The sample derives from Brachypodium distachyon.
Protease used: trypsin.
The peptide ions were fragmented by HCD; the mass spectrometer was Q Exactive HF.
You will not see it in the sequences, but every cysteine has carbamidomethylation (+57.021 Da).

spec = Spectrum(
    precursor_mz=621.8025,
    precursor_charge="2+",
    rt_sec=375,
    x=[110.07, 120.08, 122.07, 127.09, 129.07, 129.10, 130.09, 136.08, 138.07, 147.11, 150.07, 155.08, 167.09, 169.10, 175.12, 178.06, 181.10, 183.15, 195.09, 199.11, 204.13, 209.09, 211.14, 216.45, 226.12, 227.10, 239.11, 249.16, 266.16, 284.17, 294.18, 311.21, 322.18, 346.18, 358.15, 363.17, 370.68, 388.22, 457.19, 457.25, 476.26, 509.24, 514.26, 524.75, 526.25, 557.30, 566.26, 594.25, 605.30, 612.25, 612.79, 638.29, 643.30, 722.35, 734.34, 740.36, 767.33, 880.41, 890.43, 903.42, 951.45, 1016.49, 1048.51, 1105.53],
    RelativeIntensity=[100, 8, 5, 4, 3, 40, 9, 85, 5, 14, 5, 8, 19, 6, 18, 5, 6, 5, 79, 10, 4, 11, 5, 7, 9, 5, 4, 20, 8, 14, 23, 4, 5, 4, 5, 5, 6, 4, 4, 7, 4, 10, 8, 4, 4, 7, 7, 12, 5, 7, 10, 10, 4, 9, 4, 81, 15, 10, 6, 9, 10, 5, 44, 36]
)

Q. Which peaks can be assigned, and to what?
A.
110.07,immonium H
127.09,internal GP-CO
136.08,immonium Y
155.08,internal GP
167.09,a(2)
169.10,internal PA
175.12,y(1)
195.09,b(2)
226.12,internal GPA
346.18,y(4)
363.17,b(4)
476.26,b(5)
509.24,y(5)
524.75,y(10)^2
605.30,b(6)
612.79,p-H2O^2
638.29,y(6)
734.34,b(7)
767.33,y(7)
880.41,y(8)
951.45,y(9)
1048.51,y(10)
1105.53,y(11)

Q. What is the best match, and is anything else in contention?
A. HGPALEEYGGGR (confident)

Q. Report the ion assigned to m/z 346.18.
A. Peak m/z 346.18 -> y(4): the last 4 residues (GGGR), charge 1+.

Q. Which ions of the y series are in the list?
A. y1, y4, y5, y6, y7, y8, y9, y10 and y11.

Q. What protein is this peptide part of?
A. Cyclase family protein (LOC100838908, I1HY29), residues 58 to 69; it is shared, with other genes numbering 1.